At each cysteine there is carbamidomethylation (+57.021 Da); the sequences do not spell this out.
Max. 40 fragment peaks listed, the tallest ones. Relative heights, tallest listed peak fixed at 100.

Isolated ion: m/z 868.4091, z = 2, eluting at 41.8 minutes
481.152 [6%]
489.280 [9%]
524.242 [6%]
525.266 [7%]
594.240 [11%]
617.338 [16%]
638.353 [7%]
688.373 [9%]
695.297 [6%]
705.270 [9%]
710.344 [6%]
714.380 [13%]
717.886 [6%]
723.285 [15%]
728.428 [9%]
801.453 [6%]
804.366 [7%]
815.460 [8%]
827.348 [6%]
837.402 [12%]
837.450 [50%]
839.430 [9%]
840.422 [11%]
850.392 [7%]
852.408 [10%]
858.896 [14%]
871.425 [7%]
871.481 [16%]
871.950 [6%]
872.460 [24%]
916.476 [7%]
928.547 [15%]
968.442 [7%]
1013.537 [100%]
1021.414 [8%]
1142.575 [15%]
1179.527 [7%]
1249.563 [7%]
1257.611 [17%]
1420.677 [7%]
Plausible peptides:
1) IDSYDEPDLAQNLSR | 0.99
Molecular formula: C73H114N20O29; Precursor error: -1.4 ppm; Explained intensity: 44%; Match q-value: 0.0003; Neutral mass: 1734.804 Da; Order not shown by the fragments: I1-S3, N12-R15
Peak labels:
mz,ion
1013.54,y9
1257.61,y11
617.34,y5
723.29,b6
1142.58,y10
594.24,b5
688.37,y6
705.27,b6-18
489.28,y4
525.27,internal-PDLAQ
916.48,y8
1420.68,y12
801.45,y7

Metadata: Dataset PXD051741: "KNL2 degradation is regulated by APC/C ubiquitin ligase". Taxonomy: Arabidopsis thaliana. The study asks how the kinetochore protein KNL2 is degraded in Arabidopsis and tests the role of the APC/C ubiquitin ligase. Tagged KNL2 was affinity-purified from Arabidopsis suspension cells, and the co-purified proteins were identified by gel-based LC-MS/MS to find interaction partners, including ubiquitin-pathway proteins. Recorded for this sample: extract: IgG bead affinity purification, in-gel tryptic digest. Peptides were produced with trypsin as the protease. The spectra were recorded on maXis.